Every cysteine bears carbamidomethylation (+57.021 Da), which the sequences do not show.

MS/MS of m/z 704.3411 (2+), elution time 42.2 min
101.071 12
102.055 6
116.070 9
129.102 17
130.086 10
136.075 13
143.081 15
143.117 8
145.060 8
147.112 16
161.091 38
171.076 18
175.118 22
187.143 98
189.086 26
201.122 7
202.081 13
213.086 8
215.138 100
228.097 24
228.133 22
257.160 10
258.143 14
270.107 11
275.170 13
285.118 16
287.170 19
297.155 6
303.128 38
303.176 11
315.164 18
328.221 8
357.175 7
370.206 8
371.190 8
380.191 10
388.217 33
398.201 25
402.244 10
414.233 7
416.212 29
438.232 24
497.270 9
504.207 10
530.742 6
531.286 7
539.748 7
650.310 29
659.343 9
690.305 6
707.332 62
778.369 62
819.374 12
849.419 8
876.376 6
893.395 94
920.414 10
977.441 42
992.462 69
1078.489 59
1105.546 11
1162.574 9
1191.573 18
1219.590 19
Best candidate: TSGGLVDAGPDYQK, very strong, 99%
PTMs: none; Molecular formula: C60H94N16O23; Calculated mass: 1406.6678 Da; Mass error: -0.1 ppm; Matched intensity: 61%; Backbone bonds with an ion: 11 of 13; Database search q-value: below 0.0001; Taxon: Sparus aurata; Stretches of unproven order: T1-S2, P10-D11
Peak assignments:
y8 893.395
y9 992.462
y6 707.332
y7 778.369
a2 161.091
b4 303.128
a5 388.217
y5 650.310
b5 416.212
b2 189.086
b5-18 398.201
b3-18 228.097
y3 438.232
internal GGL 228.133
y12 1219.590
internal SGGL 315.164
b2-18 171.076
y1-18 129.102
y1 147.112
b4-18 285.118
y2-17 258.143
internal SGG 202.081
y2 275.170
imm Y 136.075
imm Q 101.071
internal GPD 270.107
y10 1105.546
y1-17 130.086
internal PDYQ 504.207
y2-18 257.160
y11 1162.574
b6-18 497.270
internal PD 213.086
internal SG 145.060
y6-17 690.305
y8-17 876.376

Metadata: Sample origin: Sparus aurata. Conditions of this sample: material: skin mucus; treatment: hypoxia. Proteins were proteolysed with trypsin. Measurements were performed with Q Exactive as the instrument.